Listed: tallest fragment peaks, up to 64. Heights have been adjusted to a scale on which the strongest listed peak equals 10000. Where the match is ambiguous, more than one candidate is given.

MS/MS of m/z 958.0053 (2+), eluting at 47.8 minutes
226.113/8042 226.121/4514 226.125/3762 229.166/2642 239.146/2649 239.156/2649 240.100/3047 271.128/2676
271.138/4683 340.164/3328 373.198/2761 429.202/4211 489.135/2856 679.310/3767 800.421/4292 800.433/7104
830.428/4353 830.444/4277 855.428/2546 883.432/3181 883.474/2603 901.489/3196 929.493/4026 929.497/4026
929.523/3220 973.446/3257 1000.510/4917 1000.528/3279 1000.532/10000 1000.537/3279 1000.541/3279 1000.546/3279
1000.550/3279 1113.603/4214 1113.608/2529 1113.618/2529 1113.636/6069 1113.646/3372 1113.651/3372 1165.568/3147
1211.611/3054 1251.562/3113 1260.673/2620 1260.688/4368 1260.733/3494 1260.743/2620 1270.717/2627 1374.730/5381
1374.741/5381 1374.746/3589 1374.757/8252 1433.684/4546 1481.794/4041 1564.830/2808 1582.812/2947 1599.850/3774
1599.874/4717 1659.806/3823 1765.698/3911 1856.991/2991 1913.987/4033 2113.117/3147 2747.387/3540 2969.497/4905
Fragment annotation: {"830.444": "y8", "929.497": "y9 +V", "1000.541": "y10 +A", "1113.618": "y11 +L", "1260.688": "y12 +F", "1374.741": "y13 +N", "1599.850": "y15 +PQ", "800.433": "y15++", "1582.812": "y15-NH3", "855.428": "b16-NH3++"}
Leading candidate: DVTPQNFLAVLRGDAEAV (strong)
Modifications: none; Backbone bonds with an ion: 7 of 17; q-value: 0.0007; Species: Homo sapiens; Measured neutral mass: 1913.996 Da

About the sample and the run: The analysed material came from Homo sapiens. Sample details: run type: fraction series; strain: IHW09013; material: HLA-homozygous B lymphoblastoid cells; medium: RPMI with 15% fetal bovine serum and sodium pyruvate; extract: HLA-DQ-bound peptides (SPVL3 antibody affinity eluate); fraction: RP-HPLC fraction 27. Proteolytic digestion was not part of the sample preparation. Mass spectrometer used: TripleTOF 5600.